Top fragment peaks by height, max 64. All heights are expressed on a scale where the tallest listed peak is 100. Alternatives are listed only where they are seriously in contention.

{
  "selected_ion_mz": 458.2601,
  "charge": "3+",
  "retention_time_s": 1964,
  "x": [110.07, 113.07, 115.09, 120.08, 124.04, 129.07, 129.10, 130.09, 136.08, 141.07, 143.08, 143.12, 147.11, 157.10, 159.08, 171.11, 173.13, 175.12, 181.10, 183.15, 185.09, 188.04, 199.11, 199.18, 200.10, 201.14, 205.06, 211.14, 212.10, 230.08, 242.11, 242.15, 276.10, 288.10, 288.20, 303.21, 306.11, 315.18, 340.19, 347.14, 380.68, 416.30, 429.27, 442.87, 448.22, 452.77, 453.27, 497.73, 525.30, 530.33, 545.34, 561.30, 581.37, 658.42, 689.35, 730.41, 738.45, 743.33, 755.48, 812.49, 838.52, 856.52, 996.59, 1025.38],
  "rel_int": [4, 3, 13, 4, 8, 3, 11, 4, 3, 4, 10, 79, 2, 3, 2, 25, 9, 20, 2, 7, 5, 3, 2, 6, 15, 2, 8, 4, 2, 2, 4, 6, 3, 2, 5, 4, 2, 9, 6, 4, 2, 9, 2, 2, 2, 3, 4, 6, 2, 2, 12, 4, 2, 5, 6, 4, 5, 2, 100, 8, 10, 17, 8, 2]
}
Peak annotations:
y1+	175.12
y2+	303.21
y3+	416.30
y4+	545.34
y5+	658.42
y6+	755.48
y7+	856.52
b2+	171.11
b3+	242.15
y6-NH3+	738.45
y7-H2O+	838.52
y9-CH4SO+	996.59
a2+	143.12
internal AA-CO	115.09
internal AG	129.07
internal AA	143.08
internal TP-H2O	181.10
internal PL-CO	183.15
internal TP	199.11
internal AAG	200.10
internal GM[+15.9949]	205.06
internal PL	211.14
internal AGM[+15.9949]	276.10
internal GM[+15.9949]T-H2O	288.10
internal GM[+15.9949]T	306.11
internal PLE	340.19
internal AAGM[+15.9949]	347.14
internal PLEL	453.27
internal PLELK	581.37
Ranking:
- AVAAGM[+15.9949]TPLELKR (confidence 99%)
Formula: C59H105N17O18S
Precursor error: +2.9 ppm
Matched intensity: 74%
Measured neutral mass: 1371.758 Da
Order not fixed by the main ion series: A1-V2, A4-M6

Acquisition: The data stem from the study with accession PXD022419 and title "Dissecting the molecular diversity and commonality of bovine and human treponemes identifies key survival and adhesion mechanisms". Experimental condition: organism: Treponema sp. T19; material: cell pellet. Proteins were proteolysed with trypsin. The experiment used Q Exactive as its mass spectrometer.